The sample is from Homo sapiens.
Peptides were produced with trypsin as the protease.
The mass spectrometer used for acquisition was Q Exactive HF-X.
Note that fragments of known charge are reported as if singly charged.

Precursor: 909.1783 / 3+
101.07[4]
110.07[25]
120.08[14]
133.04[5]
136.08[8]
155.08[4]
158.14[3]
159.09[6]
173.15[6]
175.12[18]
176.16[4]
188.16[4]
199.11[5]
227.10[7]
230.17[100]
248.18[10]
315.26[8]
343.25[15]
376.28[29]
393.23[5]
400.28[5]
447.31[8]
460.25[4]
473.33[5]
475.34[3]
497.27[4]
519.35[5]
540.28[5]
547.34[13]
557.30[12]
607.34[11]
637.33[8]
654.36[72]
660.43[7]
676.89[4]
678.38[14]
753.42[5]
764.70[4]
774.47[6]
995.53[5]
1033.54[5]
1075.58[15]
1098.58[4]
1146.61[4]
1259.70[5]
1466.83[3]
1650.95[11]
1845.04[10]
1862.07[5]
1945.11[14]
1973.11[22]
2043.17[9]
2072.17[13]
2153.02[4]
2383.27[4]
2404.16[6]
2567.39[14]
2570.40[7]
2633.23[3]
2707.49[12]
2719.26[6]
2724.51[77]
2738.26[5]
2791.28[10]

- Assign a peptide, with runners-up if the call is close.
  #1 [+229.1629]-LGFINWDAINK[+229.1629]NQVPPPSTR (high, 99%)

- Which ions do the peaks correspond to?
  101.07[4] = immonium Q
110.07[25] = ?
120.08[14] = immonium F
133.04[5] = ?
136.08[8] = ?
155.08[4] = ?
158.14[3] = ?
159.09[6] = immonium W
173.15[6] = ?
175.12[18] = y1
176.16[4] = ?
188.16[4] = ?
199.11[5] = ?
227.10[7] = ?
230.17[100] = cleaved tag
248.18[10] = ?
315.26[8] = a1
343.25[15] = b1
376.28[29] = ?
393.23[5] = ?
400.28[5] = b2
447.31[8] = ?
460.25[4] = y4
473.33[5] = ?
475.34[3] = ?
497.27[4] = ?
519.35[5] = a3
540.28[5] = y5-NH3
547.34[13] = b3
557.30[12] = y5
607.34[11] = ?
637.33[8] = y6-NH3
654.36[72] = y6
660.43[7] = b4
676.89[4] = y10++
678.38[14] = ?
753.42[5] = y7
764.70[4] = ?
774.47[6] = b5
995.53[5] = y9
1033.54[5] = y16++
1075.58[15] = b7
1098.58[4] = ?
1146.61[4] = b8
1259.70[5] = b9
1466.83[3] = y11
1650.95[11] = y13
1845.04[10] = b12
1862.07[5] = ?
1945.11[14] = a13
1973.11[22] = b13
2043.17[9] = ?
2072.17[13] = b14
2153.02[4] = ?
2383.27[4] = y19
2404.16[6] = ?
2567.39[14] = ?
2570.40[7] = ?
2633.23[3] = ?
2707.49[12] = ?
2719.26[6] = ?
2724.51[77] = ?
2738.26[5] = ?
2791.28[10] = ?